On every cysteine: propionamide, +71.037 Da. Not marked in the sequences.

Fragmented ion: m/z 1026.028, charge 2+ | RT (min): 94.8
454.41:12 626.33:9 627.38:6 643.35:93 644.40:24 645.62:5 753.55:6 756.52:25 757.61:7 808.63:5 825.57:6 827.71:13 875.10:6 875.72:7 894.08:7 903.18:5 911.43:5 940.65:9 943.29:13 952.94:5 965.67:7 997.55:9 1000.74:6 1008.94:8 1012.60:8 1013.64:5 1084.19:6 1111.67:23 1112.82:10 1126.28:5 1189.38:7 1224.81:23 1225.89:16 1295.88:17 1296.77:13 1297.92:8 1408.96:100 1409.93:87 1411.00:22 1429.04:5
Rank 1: SVHPYEVAEVIALPVEQGN - 0.90
Modifications: none | Calculated monoisotopic mass: 2050.0371 Da | Bond coverage: 6 of 18 | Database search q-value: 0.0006 | Taxon: Homo sapiens | Observed mass: 2050.041 Da | Cleavage: one end was not made by the enzyme | Order taken from the database: S1-E9, V15-N19
Annotation:
643.35: y6
756.52: y7
827.71: y8
940.65: y9
1012.60: b9
1111.67: b10
1224.81: b11
1295.88: b12
1408.96: b13
753.55: b14(2+)
626.33: y6-NH3
644.40: y6 iso1
757.61: y7 iso1
1013.64: b9 iso1
1112.82: b10 iso1
1225.89: b11 iso1
1296.77: b12 iso1
1409.93: b13 iso1

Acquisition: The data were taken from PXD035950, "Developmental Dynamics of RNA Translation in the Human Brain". Biological source: Homo sapiens. Sample details: material: neurons. The proteins were cleaved with trypsin. The instrument was LTQ Orbitrap Velos, and the fragmentation method was CID. Fragment masses are of low resolution, good to about 0.5 m/z.